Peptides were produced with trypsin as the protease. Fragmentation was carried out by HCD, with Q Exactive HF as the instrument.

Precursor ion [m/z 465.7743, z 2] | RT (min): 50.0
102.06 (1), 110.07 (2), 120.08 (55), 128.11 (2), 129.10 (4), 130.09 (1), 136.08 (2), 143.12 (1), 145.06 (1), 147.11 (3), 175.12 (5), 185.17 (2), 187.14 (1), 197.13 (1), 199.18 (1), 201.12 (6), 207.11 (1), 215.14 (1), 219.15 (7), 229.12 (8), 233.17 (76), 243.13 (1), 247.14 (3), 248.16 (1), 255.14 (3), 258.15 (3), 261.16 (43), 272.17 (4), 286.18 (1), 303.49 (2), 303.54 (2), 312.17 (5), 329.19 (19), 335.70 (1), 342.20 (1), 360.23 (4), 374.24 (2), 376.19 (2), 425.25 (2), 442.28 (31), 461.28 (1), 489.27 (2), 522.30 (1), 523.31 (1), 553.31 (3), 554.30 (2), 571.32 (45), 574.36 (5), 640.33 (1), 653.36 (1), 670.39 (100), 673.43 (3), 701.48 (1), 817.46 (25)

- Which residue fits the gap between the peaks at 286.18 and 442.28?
  The difference is 156.10, which corresponds to arginine (R), residue mass 156.10.

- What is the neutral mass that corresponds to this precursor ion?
  Result 929.534 Da; calc: (m/z − 1.00728) × 2.

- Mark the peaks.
  147.11: y1
374.24: y3
489.27: y4
215.14: b2
286.18: b3
442.28: b4
670.39: b6
335.70: b6 2+
129.10: y1-H2O
130.09: y1-NH3
197.13: b2-H2O
425.25: b4-NH3
653.36: b6-NH3
187.14: a2

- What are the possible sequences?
  TLARDLNK
Estimated confidence: good, 85%
Runners-up: LFVDIAPR (speculative, 10%)

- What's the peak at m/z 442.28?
  The peak at m/z 442.28 is b4: the first 4 residues (TLAR), charge 1+.

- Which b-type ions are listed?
  b2, b3, b4 and b6.